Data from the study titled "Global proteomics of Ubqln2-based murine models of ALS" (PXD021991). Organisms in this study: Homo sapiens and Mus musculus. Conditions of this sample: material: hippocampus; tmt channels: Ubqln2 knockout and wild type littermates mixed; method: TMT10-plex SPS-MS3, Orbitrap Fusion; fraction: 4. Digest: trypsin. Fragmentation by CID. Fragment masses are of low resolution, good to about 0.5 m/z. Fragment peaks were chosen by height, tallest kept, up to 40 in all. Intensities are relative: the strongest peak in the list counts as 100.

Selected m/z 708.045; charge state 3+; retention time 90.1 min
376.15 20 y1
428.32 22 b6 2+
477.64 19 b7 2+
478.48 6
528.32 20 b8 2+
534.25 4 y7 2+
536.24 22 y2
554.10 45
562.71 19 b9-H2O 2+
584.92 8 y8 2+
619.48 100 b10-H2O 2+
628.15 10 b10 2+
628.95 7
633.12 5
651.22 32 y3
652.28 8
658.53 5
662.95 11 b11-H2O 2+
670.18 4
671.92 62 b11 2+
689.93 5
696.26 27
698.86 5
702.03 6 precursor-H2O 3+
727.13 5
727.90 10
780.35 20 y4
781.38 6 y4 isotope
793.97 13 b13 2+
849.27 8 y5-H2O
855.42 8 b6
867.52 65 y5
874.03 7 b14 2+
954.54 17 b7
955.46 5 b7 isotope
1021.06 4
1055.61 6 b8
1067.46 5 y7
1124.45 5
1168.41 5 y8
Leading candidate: [TMT6plex]-LAQQNAVTSLSEDC[Carbamidomethyl]K[TMT6plex] - 99%
PTMs: a TMT 6/10/11-plex tag on the N-terminus, carbamidomethylation on C14 and a TMT 6/10/11-plex tag on K15
Monoisotopic mass: 2121.1142 Da
Backbone bonds with an ion: 8 of 14
Protein: Protein-tyrosine kinase 2-beta (Ptk2b, Q9QVP9)
Protein's organism: Mus musculus
Neutral mass: 2121.113 Da
Order not fixed by the main ion series: L1-A6, S9-L10